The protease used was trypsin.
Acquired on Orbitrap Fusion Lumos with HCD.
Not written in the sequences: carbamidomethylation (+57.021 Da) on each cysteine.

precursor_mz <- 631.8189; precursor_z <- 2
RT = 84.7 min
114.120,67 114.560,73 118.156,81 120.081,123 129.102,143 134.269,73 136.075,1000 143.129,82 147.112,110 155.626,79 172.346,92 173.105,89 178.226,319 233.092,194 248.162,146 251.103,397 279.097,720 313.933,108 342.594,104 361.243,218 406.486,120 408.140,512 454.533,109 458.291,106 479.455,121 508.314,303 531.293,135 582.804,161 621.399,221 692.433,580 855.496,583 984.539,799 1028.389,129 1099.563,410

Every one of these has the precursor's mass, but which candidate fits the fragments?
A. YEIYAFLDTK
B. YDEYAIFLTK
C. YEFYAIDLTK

YDEYAIFLTK (B). Tally of matched b and y ions: 3 for A, 11 for B and 4 for C.

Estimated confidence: confident, 99%
Labelled peaks: {"immonium Y": 136.075, "y8": 984.539, "b2": 279.097, "y7": 855.496, "y6": 692.433, "b3": 408.140, "y9": 1099.563, "a2": 251.103, "y4": 508.314, "y5": 621.399, "y3": 361.243, "y2": 248.162, "y1-H2O": 129.102, "immonium F": 120.081, "y1": 147.112}